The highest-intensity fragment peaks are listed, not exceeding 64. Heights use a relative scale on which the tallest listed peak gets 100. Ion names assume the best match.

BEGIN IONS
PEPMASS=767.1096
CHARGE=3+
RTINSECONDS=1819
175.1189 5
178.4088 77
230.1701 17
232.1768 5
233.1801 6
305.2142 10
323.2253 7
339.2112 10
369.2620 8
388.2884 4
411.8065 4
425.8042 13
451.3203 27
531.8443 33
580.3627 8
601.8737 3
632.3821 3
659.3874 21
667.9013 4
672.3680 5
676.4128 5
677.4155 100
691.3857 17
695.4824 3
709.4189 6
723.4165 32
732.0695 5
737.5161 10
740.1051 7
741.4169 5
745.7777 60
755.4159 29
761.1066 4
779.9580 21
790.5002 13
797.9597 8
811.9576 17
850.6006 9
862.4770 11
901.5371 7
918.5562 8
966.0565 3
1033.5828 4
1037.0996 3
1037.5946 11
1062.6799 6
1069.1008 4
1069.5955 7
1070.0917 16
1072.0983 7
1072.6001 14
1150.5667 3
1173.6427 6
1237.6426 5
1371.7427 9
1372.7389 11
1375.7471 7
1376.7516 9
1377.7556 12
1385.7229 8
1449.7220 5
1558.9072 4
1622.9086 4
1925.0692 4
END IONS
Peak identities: 451.32 [y1 +K(+304.21)], 580.36 [y2 +E], 677.42 [y3 +P], 339.21 [y3(2+)], 790.50 [y4 +L], 918.56 [y5 +Q], 1033.58 [y6 +D], 1237.64 [y8 +GM(+15.99)], 1449.72 [y10 +PD], 737.52 [b1 +(+304.21)-K(+304.21)], 369.26 [b1(2+)], 850.60 [b2 +L], 425.80 [b2(2+)], 1062.68 [b4 +PD], 531.84 [b4(2+)], 691.39 [b7(2+) +GM(+15.99)D], 755.42 [b8(2+) +Q], 1622.91 [b9 +L], 811.96 [b9(2+)], 901.54 [y5-17], 1173.64 [y8-64], 1385.72 [y10-64], 1558.91 [b9-64], 745.78 [p-64(3+)], 761.11 [p-18(3+)], 305.21 [intact tag]
Call: (+304.21)-K(+304.21)LPDGM(+15.99)DQLPEK(+304.21) (confident, 99%)
Elemental formula: C83[13C]21H174N18[15N]6O30S | Calculated monoisotopic mass: 2298.3075 Da | Explained intensity: 53% | Bond coverage: 9 of 11 | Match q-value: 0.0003 | Protein: MORC family CW-type zinc finger protein 3 (MORC3, Q14149) | Residues: 421-432 | Species: Homo sapiens

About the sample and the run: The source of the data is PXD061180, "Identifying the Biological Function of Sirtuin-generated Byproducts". The sample derives from Homo sapiens. The study asks whether O-acetyl-ADP-ribose, a byproduct of sirtuin deacetylation, and related metabolites bind proteins. HCT116 cell lysates were treated with water or each metabolite, heated over a temperature gradient, and the soluble proteome was quantified in one TMTpro multiplex using a proteome integral solubility (PISA) assay. The runs are basic reversed-phase fractions of that single multiplex. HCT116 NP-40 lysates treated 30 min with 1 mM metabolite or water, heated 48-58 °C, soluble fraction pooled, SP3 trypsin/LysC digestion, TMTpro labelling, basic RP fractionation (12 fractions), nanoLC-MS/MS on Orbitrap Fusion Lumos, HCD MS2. Sample conditions: strain: HCT116; material: cell lysate; extract: soluble fraction after 48-58 °C heat gradient; multiplexed treatments: water control, O-acetyl-ADP-ribose, ADP-ribose, nicotinamide, NAD, AMP (1 mM each). Protein digestion was performed with trypsin. MS instrument: Orbitrap Fusion Lumos | fragmentation: HCD.